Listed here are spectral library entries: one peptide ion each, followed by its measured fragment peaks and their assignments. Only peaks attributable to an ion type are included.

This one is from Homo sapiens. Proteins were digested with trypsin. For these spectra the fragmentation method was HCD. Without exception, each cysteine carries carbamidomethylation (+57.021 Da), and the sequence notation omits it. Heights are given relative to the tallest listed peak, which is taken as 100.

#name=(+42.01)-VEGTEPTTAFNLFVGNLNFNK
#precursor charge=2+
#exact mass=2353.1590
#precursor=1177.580
#Product m/z, intensity, label
243.133, 25, a2
253.118, 34, b2-H2O
261.155, 30, y2
271.128, 22, b2
328.150, 21, b3
408.230, 24, y3
411.185, 71, b4-H2O
429.200, 17, b4
522.267, 23, y4
540.228, 32, b5-H2O
558.239, 34, b5
806.403, 100, y7
898.978, 24, y16++
905.479, 89, y8
910.419, 18, b9-H2O
1052.546, 34, y9
1279.685, 38, y11
1426.750, 74, y12
1497.778, 24, y13
1796.908, 65, y16
1797.916, 97, y16 M+1
Match probability: 0.99

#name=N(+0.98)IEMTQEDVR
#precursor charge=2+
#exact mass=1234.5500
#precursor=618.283
#Product m/z, intensity, label
158.092, 3, y1-NH3
175.119, 17, y1
201.123, 100, a2
229.118, 27, b2
233.095, 4, internal-MT
257.161, 2, y2-NH3
274.187, 57, y2
340.151, 2, b3-H2O
358.160, 14, b3
389.215, 8, y3
518.257, 10, y4
628.304, 3, y5-H2O
629.286, 4, y5-NH3
646.316, 12, y5
747.363, 32, y6
860.396, 3, y7-H2O
878.405, 22, y7
989.435, 9, y8-H2O
1007.445, 23, y8
Match probability: 0.99